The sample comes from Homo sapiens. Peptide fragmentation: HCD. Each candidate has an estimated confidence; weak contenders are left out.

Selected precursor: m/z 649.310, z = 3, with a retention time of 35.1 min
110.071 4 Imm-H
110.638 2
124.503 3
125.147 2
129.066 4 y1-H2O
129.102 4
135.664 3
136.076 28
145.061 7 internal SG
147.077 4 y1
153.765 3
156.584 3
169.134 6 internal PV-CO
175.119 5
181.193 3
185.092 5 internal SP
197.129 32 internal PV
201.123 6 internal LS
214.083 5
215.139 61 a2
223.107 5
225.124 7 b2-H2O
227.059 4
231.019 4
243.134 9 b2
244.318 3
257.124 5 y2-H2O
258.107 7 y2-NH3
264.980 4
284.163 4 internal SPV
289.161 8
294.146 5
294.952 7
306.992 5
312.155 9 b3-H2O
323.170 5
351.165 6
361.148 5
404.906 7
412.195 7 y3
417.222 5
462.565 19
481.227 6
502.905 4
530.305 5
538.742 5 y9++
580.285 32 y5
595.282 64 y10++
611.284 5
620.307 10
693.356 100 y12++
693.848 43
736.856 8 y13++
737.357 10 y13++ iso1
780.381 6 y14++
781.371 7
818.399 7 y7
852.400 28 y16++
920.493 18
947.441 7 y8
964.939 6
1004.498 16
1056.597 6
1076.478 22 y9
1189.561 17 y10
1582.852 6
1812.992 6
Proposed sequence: ELSGSSPVLEETHPAHQQ
ID confidence: very strong
Formula: C82H128N24O31
Theoretical neutral mass: 1944.9177 Da
Explained intensity: 62%
Cleavages seen: 11 of 17
Protein match: Lysosomal alpha-glucosidase (GAA, P10253)
Residues: 41-58
Organism: Homo sapiens